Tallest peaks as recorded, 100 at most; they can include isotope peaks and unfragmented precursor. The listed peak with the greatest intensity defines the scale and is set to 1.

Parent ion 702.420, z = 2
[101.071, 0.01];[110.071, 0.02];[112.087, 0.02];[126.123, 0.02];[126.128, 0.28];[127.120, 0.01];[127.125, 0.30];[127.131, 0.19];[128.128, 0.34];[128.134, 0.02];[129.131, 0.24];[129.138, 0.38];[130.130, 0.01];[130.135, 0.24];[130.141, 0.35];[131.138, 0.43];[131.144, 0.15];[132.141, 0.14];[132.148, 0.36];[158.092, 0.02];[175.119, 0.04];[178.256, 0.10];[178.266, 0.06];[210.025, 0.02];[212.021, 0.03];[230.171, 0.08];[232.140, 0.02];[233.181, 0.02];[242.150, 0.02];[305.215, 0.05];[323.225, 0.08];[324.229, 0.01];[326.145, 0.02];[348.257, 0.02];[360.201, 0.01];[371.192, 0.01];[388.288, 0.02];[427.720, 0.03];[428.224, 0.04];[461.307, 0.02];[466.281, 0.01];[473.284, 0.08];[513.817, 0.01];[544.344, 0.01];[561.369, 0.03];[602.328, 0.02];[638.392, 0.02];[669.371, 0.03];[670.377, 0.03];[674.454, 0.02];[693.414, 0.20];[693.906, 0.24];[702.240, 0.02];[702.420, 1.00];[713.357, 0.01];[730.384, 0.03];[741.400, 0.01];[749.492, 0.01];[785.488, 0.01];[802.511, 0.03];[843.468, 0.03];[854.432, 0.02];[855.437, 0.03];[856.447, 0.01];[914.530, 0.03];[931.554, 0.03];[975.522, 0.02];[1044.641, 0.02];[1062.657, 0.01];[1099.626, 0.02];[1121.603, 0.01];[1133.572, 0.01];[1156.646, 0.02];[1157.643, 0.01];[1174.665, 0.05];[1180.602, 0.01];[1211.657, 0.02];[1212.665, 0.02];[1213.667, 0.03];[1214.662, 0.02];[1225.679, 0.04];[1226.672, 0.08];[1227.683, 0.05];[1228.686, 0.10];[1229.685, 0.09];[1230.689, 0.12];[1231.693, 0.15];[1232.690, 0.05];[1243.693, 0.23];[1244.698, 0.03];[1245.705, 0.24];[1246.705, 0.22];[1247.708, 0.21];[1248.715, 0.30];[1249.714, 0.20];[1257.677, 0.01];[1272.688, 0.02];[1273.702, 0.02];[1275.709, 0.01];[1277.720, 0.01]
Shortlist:
* QK[+304.2071]LQELQGR - very high, 99%
Modifications: a TMTpro tag on K2 | Molecular formula: C54[13C]7H107N17[15N]2O18 | Monoisotopic mass: 1402.8217 Da | From protein: Apolipoprotein A-I (Apoa1, Q00623) | Neutral mass: 1402.825 Da
Assignments: 101.07 = a1, 112.09 = imm(R-NH3), 126.12 = reporter ion, 126.13 = reporter ion, 127.12 = reporter ion, 127.13 = reporter ion, 127.13 = reporter ion, 128.13 = reporter ion, 128.13 = reporter ion, 129.13 = reporter ion, 129.14 = reporter ion, 130.13 = reporter ion, 130.14 = reporter ion, 130.14 = reporter ion, 131.14 = reporter ion, 131.14 = reporter ion, 132.14 = reporter ion, 132.15 = reporter ion, 158.09 = y1-NH3, 175.12 = y1, 232.14 = y2, 305.22 = tag ion, 360.20 = y3, 371.19 = int(LQE), 466.28 = b5^2+, 473.28 = y4, 513.82 = b6-H2O^2+, 544.34 = b2-NH3, 561.37 = b2, 602.33 = y5, 638.39 = y8^2+, 674.45 = b3, 693.41 = p-H2O^2+, 693.91 = p-NH3^2+, 702.42 = p^2+, 713.36 = y6-NH3, 730.38 = y6, 785.49 = b4-NH3, 802.51 = b4, 843.47 = y7, 914.53 = b5-NH3, 931.55 = b5, 1044.64 = b6

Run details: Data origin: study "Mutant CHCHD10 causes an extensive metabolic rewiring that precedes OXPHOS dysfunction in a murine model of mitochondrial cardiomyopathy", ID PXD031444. The biological material was derived from Mus musculus. Conditions of this sample: material: heart. Proteolysis was carried out with trypsin. Tandem mass spectra were obtained on Orbitrap Fusion Lumos by means of HCD fragmentation.